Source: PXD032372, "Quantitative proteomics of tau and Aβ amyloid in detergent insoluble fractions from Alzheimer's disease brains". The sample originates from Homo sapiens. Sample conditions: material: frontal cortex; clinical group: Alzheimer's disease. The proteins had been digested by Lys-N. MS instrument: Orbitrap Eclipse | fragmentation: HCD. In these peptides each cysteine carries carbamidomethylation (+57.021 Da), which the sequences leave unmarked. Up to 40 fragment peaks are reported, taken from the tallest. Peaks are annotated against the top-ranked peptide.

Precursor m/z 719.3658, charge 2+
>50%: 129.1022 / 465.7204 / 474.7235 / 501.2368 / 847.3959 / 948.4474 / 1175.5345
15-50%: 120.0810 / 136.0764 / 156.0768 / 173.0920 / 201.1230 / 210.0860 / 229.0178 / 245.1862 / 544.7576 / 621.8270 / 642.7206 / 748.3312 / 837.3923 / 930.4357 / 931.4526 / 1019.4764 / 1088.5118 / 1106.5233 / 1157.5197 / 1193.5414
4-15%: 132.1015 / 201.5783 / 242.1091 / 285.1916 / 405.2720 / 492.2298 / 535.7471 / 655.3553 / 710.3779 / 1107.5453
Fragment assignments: 132.1015 y1 +I; 245.1862 y2 +L; 285.1916 b3 +KGV; 748.3312 b7; 847.3959 b8 +V; 948.4474 b9 +T; 474.7235 b9^2; 1019.4764 b10 +A; 1106.5233 b11 +S; 1193.5414 b12 +S; 930.4357 b9-H2O; 465.7204 b9-H2O^2; 501.2368 b10-H2O^2; 1088.5118 b11-H2O; 544.7576 b11-H2O^2; 1175.5345 b12-H2O; 173.0920 int(TA); 201.1230 int(VT)
Peptide: KGVSCSEVTASSLI [99%]
Formula: C59H104N16O23S
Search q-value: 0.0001
Source protein: Beta-adducin (ADD2, P35612)
Taxon: Homo sapiens
Residues the ladder does not order: K1-V3, S4-E7